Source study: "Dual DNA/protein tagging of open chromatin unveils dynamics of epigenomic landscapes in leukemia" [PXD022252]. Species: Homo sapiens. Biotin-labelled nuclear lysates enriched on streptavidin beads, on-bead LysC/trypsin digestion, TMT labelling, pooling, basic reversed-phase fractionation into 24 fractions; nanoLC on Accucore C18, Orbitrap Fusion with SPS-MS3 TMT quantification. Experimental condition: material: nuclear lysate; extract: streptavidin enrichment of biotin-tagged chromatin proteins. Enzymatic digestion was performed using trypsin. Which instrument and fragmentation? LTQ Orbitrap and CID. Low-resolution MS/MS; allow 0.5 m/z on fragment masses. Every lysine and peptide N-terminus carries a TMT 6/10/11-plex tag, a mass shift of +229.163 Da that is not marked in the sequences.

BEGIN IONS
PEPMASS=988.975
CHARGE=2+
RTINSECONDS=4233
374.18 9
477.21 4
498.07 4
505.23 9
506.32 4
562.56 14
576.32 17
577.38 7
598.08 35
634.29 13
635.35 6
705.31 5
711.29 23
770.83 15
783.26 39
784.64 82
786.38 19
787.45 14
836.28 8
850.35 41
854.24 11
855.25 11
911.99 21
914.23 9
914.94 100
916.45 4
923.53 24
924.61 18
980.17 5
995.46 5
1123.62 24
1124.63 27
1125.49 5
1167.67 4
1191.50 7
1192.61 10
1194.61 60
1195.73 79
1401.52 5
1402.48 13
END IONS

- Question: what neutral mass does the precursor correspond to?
  1975.935 Da [(m/z − 1.00728) × 2].

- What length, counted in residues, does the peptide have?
  Length: 15 residues.

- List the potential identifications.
  QFAPIHAEAPEFMEM
Reliability: 0.99

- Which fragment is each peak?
  477.21 a2+, 505.23 b2+, 506.32 b2+ 13C, 562.56 b8++, 576.32 b3+, 577.38 b3+ 13C, 598.08 b9++, 783.26 y6+, 784.64 b12++, 786.38 b5+, 836.28 y7-H2O+, 850.35 b13++, 854.24 y7+, 914.94 b14++, 923.53 b6+, 924.61 b6+ 13C, 980.17 precursor-H2O++, 1123.62 b8+, 1191.50 y10+, 1194.61 b9+, 1401.52 y12+

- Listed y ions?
  y6, y7, y10 and y12.

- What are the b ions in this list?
  b2, b3, b5, b6, b8, b9, b12, b13 and b14.

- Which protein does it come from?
  ATP synthase F(1) complex subunit beta, mitochondrial (ATP5F1B, P06576), residues 162 to 176.